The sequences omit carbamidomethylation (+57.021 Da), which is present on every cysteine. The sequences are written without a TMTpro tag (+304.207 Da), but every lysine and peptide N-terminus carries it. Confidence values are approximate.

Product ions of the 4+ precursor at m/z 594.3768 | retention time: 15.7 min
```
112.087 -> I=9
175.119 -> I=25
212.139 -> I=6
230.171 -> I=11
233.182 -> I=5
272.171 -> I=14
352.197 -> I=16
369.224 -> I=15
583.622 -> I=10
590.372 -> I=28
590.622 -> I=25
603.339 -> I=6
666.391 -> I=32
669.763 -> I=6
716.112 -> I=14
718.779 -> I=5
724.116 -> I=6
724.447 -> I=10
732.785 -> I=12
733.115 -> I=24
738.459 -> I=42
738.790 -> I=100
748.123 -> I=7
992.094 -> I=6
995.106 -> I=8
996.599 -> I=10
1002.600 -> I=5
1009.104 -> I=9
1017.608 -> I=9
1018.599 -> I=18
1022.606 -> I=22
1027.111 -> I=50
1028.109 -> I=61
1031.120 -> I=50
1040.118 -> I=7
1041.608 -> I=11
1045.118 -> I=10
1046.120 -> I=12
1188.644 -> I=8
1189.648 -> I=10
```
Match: KKPNATRPVTPPR
Estimated probability: 90%
Chemical formula: C88[13C]21H187N25[15N]6O26
Monoisotopic mass: 2373.4790 Da
Error: -0.4 ppm
Matched intensity: 18%
Bonds covered: 5 of 12
Protein's organism: Homo sapiens
Neutral mass: 2373.478 Da
Labelled peaks:
112.087 immonium R-NH3
175.119 y1
272.171 y2
352.197 y3-NH3
369.224 y3
603.339 y11^2
666.391 y6
1188.644 y11-NH3
1189.648 y11-NH3 13C

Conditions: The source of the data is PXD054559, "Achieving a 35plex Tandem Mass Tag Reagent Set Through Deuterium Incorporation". The sample is from Homo sapiens. For digestion, trypsin was used. Fragmented by HCD.